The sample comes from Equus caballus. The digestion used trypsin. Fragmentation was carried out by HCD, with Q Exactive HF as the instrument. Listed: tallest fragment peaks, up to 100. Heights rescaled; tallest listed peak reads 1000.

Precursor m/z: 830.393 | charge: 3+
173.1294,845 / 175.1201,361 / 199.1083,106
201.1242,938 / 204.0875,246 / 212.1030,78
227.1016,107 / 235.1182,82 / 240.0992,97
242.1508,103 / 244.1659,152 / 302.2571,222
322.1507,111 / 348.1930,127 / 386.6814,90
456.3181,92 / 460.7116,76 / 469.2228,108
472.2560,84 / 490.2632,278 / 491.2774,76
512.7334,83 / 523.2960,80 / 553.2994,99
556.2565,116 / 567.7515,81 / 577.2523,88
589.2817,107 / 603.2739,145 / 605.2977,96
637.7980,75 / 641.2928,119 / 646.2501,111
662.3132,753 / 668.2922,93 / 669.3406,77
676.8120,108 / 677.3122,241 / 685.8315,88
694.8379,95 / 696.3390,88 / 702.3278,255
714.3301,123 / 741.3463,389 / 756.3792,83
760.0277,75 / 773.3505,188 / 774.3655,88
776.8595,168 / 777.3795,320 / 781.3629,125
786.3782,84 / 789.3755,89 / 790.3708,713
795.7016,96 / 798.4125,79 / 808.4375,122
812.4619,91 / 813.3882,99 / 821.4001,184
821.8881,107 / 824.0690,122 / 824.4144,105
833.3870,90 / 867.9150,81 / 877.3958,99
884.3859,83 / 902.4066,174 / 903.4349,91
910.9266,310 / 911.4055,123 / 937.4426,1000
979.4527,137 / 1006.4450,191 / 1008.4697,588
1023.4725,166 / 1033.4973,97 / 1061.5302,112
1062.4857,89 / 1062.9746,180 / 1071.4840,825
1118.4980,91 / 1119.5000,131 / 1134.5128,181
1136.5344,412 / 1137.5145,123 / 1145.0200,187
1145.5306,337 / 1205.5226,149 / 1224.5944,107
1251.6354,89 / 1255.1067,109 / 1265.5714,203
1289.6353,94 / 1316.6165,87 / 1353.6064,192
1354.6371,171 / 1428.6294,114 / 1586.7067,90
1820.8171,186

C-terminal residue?
Arginine (R).

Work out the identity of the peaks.
175.1201 is y1, 490.2632 is y4, 605.2977 is y5, 662.3132 is y6, 790.3708 is y7, 937.4426 is y8, 469.2228 is y8^2, 1008.4697 is y9, 1136.5344 is y10, 1265.5714 is y11, 1428.6294 is y12, 1586.7067 is y14, 1820.8171 is y16, 910.9266 is y16^2, 979.4527 is y17^2, 1071.4840 is y19^2, 1145.0200 is y20^2, 201.1242 is b2, 348.1930 is b3, 669.3406 is b6, 903.4349 is b8, 1061.5302 is b10, 1224.5944 is b11, 1353.6064 is b12, 677.3122 is b12^2, 741.3463 is b13^2, 776.8595 is b14^2, 472.2560 is y4-18, 773.3505 is y7-17, 386.6814 is y7-18^2, 460.7116 is y8-17^2, 1119.5000 is y10-17, 902.4066 is y16-17^2, 1062.4857 is y19-18^2, 1062.9746 is y19-17^2, 173.1294 is a2, 235.1182 is internal HP, 322.1507 is internal PSH, 556.2565 is internal PHSAY, 1145.5306 is y20^2 iso1

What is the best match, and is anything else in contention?
SLFPSHPHSAYEQAFQGDESVR, 99%